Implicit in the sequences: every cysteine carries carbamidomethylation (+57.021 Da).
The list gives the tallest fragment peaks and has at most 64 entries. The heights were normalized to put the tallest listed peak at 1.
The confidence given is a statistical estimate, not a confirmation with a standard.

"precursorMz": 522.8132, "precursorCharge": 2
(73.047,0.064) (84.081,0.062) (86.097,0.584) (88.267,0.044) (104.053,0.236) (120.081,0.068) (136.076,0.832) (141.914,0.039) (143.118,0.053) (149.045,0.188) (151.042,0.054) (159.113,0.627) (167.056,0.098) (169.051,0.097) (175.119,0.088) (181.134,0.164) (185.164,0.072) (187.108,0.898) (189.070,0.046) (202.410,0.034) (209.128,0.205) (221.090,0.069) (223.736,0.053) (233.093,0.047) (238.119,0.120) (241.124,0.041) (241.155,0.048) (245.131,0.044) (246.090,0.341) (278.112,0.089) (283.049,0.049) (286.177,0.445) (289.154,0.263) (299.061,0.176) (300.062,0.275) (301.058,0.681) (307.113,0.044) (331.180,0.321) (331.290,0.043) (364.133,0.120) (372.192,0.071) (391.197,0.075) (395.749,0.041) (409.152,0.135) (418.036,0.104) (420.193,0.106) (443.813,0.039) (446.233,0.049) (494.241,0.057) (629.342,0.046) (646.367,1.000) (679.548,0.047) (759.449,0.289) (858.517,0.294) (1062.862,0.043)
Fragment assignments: y1 175.119; y5 646.367; y6 759.449; y7 858.517; b2 187.108; b3 286.177; y5-NH3 629.342; a2 159.113; Imm-L/I 86.097; Imm-F 120.081
What it could be:
  SVVLPLFNR | high, 99%
Modifications: none
Monoisotopic mass: 1043.6128 Da
Organism: Nitrososphaera viennensis

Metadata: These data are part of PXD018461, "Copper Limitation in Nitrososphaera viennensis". Organism(s): Nitrososphaera viennensis EN76. Conditions of this sample: strain: EN76; material: cells; treatment: copper limitation (TETA chelator); time: 13 days; extract: TRIzol protein extract. Protease used: trypsin. Measured on Q Exactive Plus. Fragments with a clear isotope pattern were recalculated as singly charged ions.